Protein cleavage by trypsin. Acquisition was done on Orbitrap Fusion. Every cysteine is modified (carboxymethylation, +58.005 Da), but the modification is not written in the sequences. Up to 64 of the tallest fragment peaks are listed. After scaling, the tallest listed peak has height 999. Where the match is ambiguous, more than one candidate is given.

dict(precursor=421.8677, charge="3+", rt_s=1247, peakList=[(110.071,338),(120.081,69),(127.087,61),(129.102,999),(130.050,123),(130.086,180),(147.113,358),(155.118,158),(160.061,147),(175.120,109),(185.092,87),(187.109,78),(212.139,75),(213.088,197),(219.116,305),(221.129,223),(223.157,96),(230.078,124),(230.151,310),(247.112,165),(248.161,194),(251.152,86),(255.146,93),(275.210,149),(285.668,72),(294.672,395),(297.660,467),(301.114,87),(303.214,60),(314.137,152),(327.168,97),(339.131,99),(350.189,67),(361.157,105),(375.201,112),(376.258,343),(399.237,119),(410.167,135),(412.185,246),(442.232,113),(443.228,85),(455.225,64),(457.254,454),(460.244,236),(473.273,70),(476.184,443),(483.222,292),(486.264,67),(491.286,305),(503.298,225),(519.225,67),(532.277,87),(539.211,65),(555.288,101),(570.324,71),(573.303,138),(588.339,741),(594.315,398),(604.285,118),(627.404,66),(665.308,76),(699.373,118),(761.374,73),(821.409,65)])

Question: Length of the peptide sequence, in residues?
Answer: Its length is 11 residues.

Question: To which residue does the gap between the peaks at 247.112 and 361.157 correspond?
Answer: Between the peaks lies a gap of 114.045, matching asparagine (N), for which the residue mass is 114.043.

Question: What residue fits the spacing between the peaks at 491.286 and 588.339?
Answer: It works out to 97.053, which fits proline (P) (residue mass 97.053).

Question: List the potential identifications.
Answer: M(ox)VNDAEPDTKK [99%]

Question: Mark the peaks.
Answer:
129.10: y1-18
130.09: y1-17
147.11: y1
219.12: a2
247.11: b2
275.21: y2
285.67: y5-18^2+
294.67: y5^2+
301.11: internal NDA
314.14: internal PDT
350.19: y6-18^2+
361.16: b3
376.26: y3
412.19: b4-64
442.23: internal PDTK
473.27: y4-18
476.18: b4
483.22: b5-64
491.29: y4
570.32: y5-18
588.34: y5
699.37: y6-18

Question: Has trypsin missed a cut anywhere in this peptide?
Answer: Missed sites: 1, after K10.

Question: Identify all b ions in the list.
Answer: b2, b3 and b4.